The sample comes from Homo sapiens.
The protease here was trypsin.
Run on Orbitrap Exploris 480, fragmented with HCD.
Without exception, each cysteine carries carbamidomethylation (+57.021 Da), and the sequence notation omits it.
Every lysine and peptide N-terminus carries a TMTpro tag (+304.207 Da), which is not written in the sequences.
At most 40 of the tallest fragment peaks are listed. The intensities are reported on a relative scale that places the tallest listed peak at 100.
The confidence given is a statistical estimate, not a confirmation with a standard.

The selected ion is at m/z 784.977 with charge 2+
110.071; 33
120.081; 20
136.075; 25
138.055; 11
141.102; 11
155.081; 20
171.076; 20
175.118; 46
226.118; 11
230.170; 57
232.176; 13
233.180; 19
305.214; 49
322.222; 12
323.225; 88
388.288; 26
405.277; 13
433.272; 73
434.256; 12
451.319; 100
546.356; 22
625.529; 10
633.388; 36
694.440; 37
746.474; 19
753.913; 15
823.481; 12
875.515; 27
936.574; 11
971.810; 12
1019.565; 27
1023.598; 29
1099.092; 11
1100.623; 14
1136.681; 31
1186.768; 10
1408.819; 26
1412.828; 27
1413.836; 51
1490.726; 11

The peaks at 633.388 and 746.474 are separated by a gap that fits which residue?
Gap: 113.086 | Match: leucine or isoleucine (L/I) | Residue mass: 113.084

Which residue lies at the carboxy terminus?
Lysine (K)

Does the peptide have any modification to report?
No, none to report.

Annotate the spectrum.
| m/z | ion |
|---|---|
| 451.319 | y1 |
| 694.440 | y4 |
| 823.481 | y5 |
| 936.574 | y6 |
| 1023.598 | y7 |
| 1136.681 | y8 |
| 433.272 | b1 |
| 546.356 | b2 |
| 633.388 | b3 |
| 746.474 | b4 |
| 875.515 | b5 |
| 1019.565 | b7 |
| 1100.623 | b8-H2O |
| 405.277 | a1 |
| 305.214 | cleaved tag |

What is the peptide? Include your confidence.
QISLEGSVK (secure)

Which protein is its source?
Caveolae-associated protein 2 (CAVIN2, O95810), residues 83 to 91.

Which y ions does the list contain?
y1, y4, y5, y6, y7 and y8.

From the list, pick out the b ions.
b1, b2, b3, b4, b5 and b7.